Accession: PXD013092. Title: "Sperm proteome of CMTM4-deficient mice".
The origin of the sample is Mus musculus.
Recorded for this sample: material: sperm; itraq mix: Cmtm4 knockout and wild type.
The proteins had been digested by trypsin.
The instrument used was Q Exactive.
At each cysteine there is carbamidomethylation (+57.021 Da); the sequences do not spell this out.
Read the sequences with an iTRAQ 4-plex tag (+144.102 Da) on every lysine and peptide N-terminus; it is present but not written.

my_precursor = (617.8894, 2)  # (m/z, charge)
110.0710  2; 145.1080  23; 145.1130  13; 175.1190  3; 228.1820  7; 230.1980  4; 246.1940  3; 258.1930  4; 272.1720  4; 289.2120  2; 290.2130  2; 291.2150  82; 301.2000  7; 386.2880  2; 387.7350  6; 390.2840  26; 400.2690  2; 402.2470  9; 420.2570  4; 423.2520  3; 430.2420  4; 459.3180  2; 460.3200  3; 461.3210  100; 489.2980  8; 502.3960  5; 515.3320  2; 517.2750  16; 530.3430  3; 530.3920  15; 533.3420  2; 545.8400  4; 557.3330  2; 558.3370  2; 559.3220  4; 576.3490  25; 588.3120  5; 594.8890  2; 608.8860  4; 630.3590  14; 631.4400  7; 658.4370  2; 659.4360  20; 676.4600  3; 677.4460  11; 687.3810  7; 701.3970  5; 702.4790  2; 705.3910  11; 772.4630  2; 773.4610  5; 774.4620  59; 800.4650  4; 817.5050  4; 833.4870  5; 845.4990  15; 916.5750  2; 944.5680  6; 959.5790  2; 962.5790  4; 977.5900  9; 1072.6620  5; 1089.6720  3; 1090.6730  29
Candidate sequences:
1) IKEN(deam)AVK (0.99)
Modified residues: deamidation on N4
Elemental formula: C47[13C]9H99N12[15N]3O15
Monoisotopic mass: 1233.7658 Da
Error: -1.3 ppm
Intensity explained: 74%
Source protein: Aldo-keto reductase family 1 member B7 (Akr1b7, P21300)
Protein positions: 63-69
Species: Mus musculus
Residues the ladder does not order: none
Peak identities:
110.0710  2 (?); 145.1080  23 (tag ion); 145.1130  13 (?); 175.1190  3 (?); 228.1820  7 (?); 230.1980  4 (a1); 246.1940  3 (?); 258.1930  4 (b1); 272.1720  4 (?); 289.2120  2 (?); 290.2130  2 (?); 291.2150  82 (y1); 301.2000  7 (?); 386.2880  2 (?); 387.7350  6 (b4++); 390.2840  26 (y2); 400.2690  2 (?); 402.2470  9 (internal-KE); 420.2570  4 (?); 423.2520  3 (b5++); 430.2420  4 (?); 459.3180  2 (?); 460.3200  3 (?); 461.3210  100 (y3); 489.2980  8 (y6++); 502.3960  5 (a2); 515.3320  2 (?); 517.2750  16 (internal-KEN(deam)); 530.3430  3 (?); 530.3920  15 (b2); 533.3420  2 (?); 545.8400  4 (?); 557.3330  2 (?); 558.3370  2 (y4-H2O); 559.3220  4 (y4-NH3); 576.3490  25 (y4); 588.3120  5 (internal-KEN(deam)A); 594.8890  2 (?); 608.8860  4 (precursor-H2O++); 630.3590  14 (?); 631.4400  7 (a3); 658.4370  2 (?); 659.4360  20 (b3); 676.4600  3 (?); 677.4460  11 (?); 687.3810  7 (y5-H2O); 701.3970  5 (?); 702.4790  2 (?); 705.3910  11 (y5); 772.4630  2 (?); 773.4610  5 (?); 774.4620  59 (b4); 800.4650  4 (?); 817.5050  4 (a5); 833.4870  5 (?); 845.4990  15 (b5); 916.5750  2 (a6); 944.5680  6 (b6); 959.5790  2 (y6-H2O); 962.5790  4 (?); 977.5900  9 (y6); 1072.6620  5 (?); 1089.6720  3 (?); 1090.6730  29 (?)